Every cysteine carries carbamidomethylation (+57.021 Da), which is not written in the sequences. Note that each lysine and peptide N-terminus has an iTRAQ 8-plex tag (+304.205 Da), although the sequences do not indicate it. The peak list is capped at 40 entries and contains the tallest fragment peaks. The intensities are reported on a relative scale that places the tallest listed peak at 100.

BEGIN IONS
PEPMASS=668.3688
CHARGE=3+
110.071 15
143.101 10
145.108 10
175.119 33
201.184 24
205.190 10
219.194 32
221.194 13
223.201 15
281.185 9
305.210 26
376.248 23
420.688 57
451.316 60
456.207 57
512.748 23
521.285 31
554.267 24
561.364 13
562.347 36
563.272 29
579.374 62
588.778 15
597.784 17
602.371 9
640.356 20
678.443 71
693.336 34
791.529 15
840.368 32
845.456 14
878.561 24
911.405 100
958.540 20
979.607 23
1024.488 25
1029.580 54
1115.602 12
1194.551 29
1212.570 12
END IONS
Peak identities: 451.32 is y(1), 579.37 is y(2), 678.44 is y(3), 791.53 is y(4), 878.56 is y(5), 979.61 is y(6), 521.29 is b(2), 693.34 is b(4), 840.37 is b(5), 911.41 is b(6), 1024.49 is b(7), 1212.57 is b(9), 561.36 is y(2)-H2O, 562.35 is y(2)-NH3, 1194.55 is b(9)-H2O, 305.21 is tag ion
Peptide call: SEGDM(ox)ALTSLVQK - very high
Mods: oxidation on M5 | Elemental formula: C71[13C]14H147N21[15N]2O29S | Monoisotopic mass: 2002.0866 Da | Cleavages seen: 10 of 12 | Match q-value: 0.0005 | Protein match: 40S ribosomal protein S21 (PTTT1_LOCUS33654, A0A8J9SAC0) | Location: 63-75 | Taxon: Phaeodactylum tricornutum | Observed mass: 2002.085 Da | Order taken from the database: S1-E2, G3-D4

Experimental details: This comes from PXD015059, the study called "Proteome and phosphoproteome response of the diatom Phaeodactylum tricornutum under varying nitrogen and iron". Species of origin: Phaeodactylum tricornutum. Sample conditions: material: cells. enzyme=trypsin. Measurements were performed with LTQ Orbitrap Velos as the instrument.